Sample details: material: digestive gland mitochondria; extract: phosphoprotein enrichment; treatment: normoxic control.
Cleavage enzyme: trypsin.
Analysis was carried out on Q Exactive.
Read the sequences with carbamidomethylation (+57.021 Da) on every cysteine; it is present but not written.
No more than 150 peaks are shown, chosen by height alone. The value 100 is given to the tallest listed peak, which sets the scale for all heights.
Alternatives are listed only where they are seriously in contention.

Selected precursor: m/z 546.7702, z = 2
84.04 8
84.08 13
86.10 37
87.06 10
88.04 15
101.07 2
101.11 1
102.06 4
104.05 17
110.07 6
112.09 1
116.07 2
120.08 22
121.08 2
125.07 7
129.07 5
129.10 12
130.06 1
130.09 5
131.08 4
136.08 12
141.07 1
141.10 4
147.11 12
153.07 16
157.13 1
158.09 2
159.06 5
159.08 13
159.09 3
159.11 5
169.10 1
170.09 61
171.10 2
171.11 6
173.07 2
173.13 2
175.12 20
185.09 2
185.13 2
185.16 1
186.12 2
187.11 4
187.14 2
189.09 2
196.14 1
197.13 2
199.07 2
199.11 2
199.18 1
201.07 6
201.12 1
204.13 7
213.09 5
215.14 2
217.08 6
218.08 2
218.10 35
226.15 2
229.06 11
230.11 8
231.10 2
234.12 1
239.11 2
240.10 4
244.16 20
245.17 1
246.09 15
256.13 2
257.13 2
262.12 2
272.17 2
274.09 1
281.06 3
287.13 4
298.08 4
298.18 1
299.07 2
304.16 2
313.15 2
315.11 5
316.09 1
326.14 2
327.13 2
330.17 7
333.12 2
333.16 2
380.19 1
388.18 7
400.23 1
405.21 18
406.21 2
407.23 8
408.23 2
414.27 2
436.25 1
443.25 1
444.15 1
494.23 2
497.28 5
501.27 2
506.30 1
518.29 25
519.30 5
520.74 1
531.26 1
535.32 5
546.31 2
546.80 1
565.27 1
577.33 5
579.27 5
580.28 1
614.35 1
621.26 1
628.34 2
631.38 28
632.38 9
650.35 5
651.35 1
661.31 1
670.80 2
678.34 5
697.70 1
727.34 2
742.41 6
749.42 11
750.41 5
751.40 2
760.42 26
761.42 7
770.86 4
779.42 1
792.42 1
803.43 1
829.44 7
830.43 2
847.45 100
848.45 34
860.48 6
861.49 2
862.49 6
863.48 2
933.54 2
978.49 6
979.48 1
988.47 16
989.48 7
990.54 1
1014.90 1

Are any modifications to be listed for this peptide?
No reportable modification.

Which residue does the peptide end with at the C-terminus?
R, arginine.

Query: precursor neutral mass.
The neutral mass is 1091.526 Da, from (m/z − 1.00728) × 2.

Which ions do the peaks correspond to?
175.12 = y1, 304.16 = y2, 405.21 = y3, 518.29 = y4, 631.38 = y5, 760.42 = y6, 847.45 = y7, 978.49 = y8, 246.09 = b2, 333.12 = b3, 158.09 = y1-17, 287.13 = y2-17, 388.18 = y3-17, 501.27 = y4-17, 614.35 = y5-17, 742.41 = y6-18, 829.44 = y7-18, 229.06 = b2-17, 315.11 = b3-18, 316.09 = b3-17, 444.15 = b4-18, 87.06 = a1, 218.10 = a2, 187.14 = int. LT-28, 189.09 = int. SE-28, 197.13 = int. LT-18, 199.07 = int. SE-18, 213.09 = int. TE-18, 215.14 = int. LT, 217.08 = int. SE, 231.10 = int. TE, 330.17 = int. SEL, 443.25 = int. SELL, 84.04 = imm(E-18), 86.10 = imm(L/I), 102.06 = imm(E), 104.05 = imm(M), 112.09 = imm(R-17), 406.21 = y3 M+1, 519.30 = y4 M+1, 632.38 = y5 M+1, 761.42 = y6 M+1, 830.43 = y7-18 M+1, 848.45 = y7 M+1

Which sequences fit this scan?
NMSELLTER
Certainty: firm

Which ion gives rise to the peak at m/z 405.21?
At m/z 405.21: y3, corresponding to the last 3 residues (TER), charge 1+.